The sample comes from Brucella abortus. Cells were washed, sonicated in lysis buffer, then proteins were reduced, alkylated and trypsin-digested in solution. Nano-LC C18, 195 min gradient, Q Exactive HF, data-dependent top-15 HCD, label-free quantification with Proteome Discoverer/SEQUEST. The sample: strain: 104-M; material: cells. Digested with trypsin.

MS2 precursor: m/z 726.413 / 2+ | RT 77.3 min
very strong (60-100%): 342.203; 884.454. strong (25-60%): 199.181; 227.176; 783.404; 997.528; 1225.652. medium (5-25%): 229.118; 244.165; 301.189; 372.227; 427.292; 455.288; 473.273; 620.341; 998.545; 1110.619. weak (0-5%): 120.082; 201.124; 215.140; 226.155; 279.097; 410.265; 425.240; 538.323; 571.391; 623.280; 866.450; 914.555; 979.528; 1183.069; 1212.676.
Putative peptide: LLDLITYFTAGPK (near certain, 99%)
PTMs: none
Explained intensity: 93%
Backbone bonds with an ion: 10 of 12
Species: Brucella abortus
Measured neutral mass: 1450.811 Da
Peaks accounted for:
| m/z | ion |
|---|---|
| 244.17 | y2 |
| 301.19 | y3 |
| 372.23 | y4 |
| 473.27 | y5 |
| 620.34 | y6 |
| 783.40 | y7 |
| 884.45 | y8 |
| 997.53 | y9 |
| 1110.62 | y10 |
| 1225.65 | y11 |
| 227.18 | b2 |
| 342.20 | b3 |
| 455.29 | b4 |
| 226.16 | y2-H2O |
| 866.45 | y8-H2O |
| 979.53 | y9-H2O |
| 199.18 | a2 |
| 427.29 | a4 |
| 201.12 | internal LD-CO |
| 215.14 | internal IT |
| 229.12 | internal LD |
| 120.08 | imm(F) |